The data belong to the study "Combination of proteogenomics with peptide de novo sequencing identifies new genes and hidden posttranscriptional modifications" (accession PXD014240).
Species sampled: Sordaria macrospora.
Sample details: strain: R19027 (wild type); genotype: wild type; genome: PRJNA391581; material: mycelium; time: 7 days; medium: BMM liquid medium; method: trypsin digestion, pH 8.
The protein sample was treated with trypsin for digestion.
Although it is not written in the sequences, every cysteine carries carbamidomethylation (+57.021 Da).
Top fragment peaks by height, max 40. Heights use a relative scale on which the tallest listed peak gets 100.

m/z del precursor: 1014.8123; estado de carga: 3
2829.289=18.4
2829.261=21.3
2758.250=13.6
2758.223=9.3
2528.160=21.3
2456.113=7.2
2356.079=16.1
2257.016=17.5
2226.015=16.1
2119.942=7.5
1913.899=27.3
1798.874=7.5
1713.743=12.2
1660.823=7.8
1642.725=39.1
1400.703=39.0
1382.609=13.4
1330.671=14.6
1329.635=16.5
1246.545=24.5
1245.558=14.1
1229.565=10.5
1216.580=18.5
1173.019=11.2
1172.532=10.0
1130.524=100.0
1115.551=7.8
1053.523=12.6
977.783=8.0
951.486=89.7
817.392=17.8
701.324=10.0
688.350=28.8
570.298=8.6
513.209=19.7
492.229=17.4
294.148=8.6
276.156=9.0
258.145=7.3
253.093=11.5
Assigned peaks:
253.093 internal-HD
258.145 y2-H2O
276.156 y2
492.229 y4
513.209 internal-PYHD
688.350 y6
817.392 y7
1053.523 b10
1130.524 y10
1216.580 b11
1245.558 y11
1382.609 y12
1400.703 b13
1642.725 y14
1660.823 b15
1713.743 y15
2226.015 b20
2456.113 y21
Leading candidate: ITATEALSHEYLAPYHDPTDEPVSEEK
Assignment confidence: probable, 90%
PTMs: none; Molecular formula: C134H200N32O49; Precursor error: +0.3 ppm; Matched intensity: 51%; Bonds covered: 12 of 26; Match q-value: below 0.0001; Protein: Mitogen-activated protein kinase (SMACR_09127, A0A8S8ZEY7); Measured neutral mass: 3041.415 Da; Stretches of unproven order: I1-A6, L7-E10, P14-Y15, P18-D20, P22-V23, S24-E25, E26-K27